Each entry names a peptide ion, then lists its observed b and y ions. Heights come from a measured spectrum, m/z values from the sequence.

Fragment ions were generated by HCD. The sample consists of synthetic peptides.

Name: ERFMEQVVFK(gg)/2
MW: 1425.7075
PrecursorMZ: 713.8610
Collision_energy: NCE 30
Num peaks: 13
261.156 719 y1
286.151 20 b2
408.224 999 y2
411.184 60 b6^2+
460.718 80 b7^2+
507.293 170 y3
564.260 40 b4
606.361 30 y4
693.302 90 b5
821.361 160 b6
920.429 460 b7
1019.498 859 b8
1166.566 400 b9

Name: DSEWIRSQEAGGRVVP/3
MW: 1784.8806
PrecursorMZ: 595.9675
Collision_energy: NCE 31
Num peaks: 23
116.071 240 y1
203.066 150 b2
215.139 20 y2
332.109 110 b3
518.188 50 b4
527.330 30 y5
566.257 10 b9^2+
578.315 440 y11^2+
584.352 250 y6
631.272 20 b5
634.857 739 y12^2+
655.389 220 y7
727.897 999 y13^2+
736.847 50 b13^2+
784.431 140 y8
786.382 50 b14^2+
787.373 40 b6
792.418 420 y14^2+
835.934 190 y15^2+
912.490 10 y9
999.522 30 y10
1002.464 20 b8
1131.506 30 b9

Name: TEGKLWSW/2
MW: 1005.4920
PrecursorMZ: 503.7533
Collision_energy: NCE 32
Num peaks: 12
205.097 999 y1
231.098 400 b2
292.129 450 y2
416.214 70 b4
478.208 120 y3
529.298 170 b5
591.293 70 y4
715.377 90 b6
719.388 120 y5
776.409 759 y6
802.409 240 b7
905.452 130 y7

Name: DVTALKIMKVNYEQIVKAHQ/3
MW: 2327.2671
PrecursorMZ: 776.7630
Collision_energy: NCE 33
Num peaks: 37
147.076 999 y1
215.103 619 b2
284.135 739 y2
316.150 460 b3
355.172 320 y3
387.187 460 b4
412.243 30 y7^2+
476.764 30 y8^2+
483.267 380 y4
500.271 220 b5
550.331 50 b10^2+
558.296 60 y9^2+
582.336 380 y5
607.352 40 b11^2+
615.317 50 y10^2+
628.366 30 b6
664.852 50 y11^2+
695.420 240 y6
728.899 70 y12^2+
741.451 200 b7
753.405 50 b13^2+
794.419 170 y13^2+
817.435 70 b14^2+
823.478 210 y7
850.961 170 y14^2+
872.491 120 b8
915.009 170 y15^2+
923.511 30 b16^2+
952.521 170 y8
971.551 70 y16^2+
1000.586 40 b9
1007.069 40 y17^2+
1057.593 50 y18^2+
1099.654 50 b10
1115.584 80 y9
1229.627 120 y10
1328.696 50 y11

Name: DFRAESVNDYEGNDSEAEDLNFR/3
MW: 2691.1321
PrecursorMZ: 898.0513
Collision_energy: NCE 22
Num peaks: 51
175.119 110 y1
322.187 252 y2
419.204 88 b3
436.230 450 y3
460.217 22 b8^2+
490.241 33 b4
517.731 209 b9^2+
540.751 55 y9^2+
549.314 187 y4
598.265 33 y10^2+
599.262 187 b10^2+
619.283 241 b5
655.286 154 y11^2+
663.784 252 b11^2+
664.341 472 y5
683.797 384 y12^2+
692.294 77 b12^2+
706.315 77 b6
748.318 187 y13^2+
749.316 154 b13^2+
793.384 560 y6
805.384 428 b7
806.829 329 b14^2+
829.850 121 y14^2+
850.345 230 b15^2+
864.421 999 y7
887.364 66 y15^2+
914.866 285 b16^2+
919.427 209 b8
944.385 143 y16^2+
950.385 198 b17^2+
993.464 362 y8
1014.906 154 b18^2+
1034.454 406 b9
1037.435 44 y18^2+
1072.420 99 b19^2+
1080.496 450 y9
1128.962 88 b20^2+
1137.475 11 y20^2+
1185.983 44 b21^2+
1195.523 241 y10
1197.517 318 b10
1259.517 33 b22^2+
1309.566 99 y11
1326.560 351 b11
1366.587 285 y12
1383.581 77 b12
1495.630 110 y13
1497.624 55 b13
1612.651 33 b14
1699.683 22 b15

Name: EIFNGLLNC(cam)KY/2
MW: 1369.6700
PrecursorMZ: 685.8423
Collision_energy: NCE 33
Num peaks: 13
182.081 200 y1
243.134 769 b2
310.176 509 y2
390.202 100 b3
470.207 589 y3
561.267 90 b5
584.250 999 y4
674.351 50 b6
697.334 829 y5
810.418 220 y6
867.439 809 y7
981.482 669 y8
1128.551 669 y9

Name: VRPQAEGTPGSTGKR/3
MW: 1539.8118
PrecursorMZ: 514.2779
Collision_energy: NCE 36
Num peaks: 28
175.119 140 y1
231.145 20 y4^2+
241.148 30 b4^2+
256.177 130 b2
274.661 30 y5^2+
276.666 40 b5^2+
303.172 30 y6^2+
303.214 10 y2
341.188 50 b6^2+
351.698 689 y7^2+
360.235 70 y3
369.698 40 b7^2+
402.222 10 y8^2+
420.222 30 b8^2+
461.283 90 y4
481.288 130 b4
548.315 200 y5
552.325 180 b5
605.337 649 y6
643.328 10 y13^2+
681.368 240 b6
702.389 999 y7
721.379 10 y14^2+
738.389 400 b7
803.437 20 y8
839.437 230 b8
860.458 60 y9
989.501 20 y10

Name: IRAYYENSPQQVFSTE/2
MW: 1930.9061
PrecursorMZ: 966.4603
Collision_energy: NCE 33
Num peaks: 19
148.060 410 y1
249.108 719 y2
270.192 120 b2
336.140 160 y3
341.230 50 b3
483.209 130 y4
499.241 60 b8^2+
504.293 170 b4
611.796 170 b10^2+
667.356 230 b5
675.826 320 b11^2+
725.360 130 b12^2+
796.399 310 b6
910.442 340 b7
935.447 170 y8
997.474 999 b8
1222.585 360 b10
1350.644 290 b11
1449.712 270 b12

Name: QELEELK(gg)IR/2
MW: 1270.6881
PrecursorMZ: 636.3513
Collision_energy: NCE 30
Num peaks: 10
175.119 460 y1
258.108 390 b2
288.203 290 y2
371.193 140 b3
530.341 609 y3
643.425 709 y4
772.468 999 y5
901.510 989 y6
1014.594 999 y7
1143.637 110 y8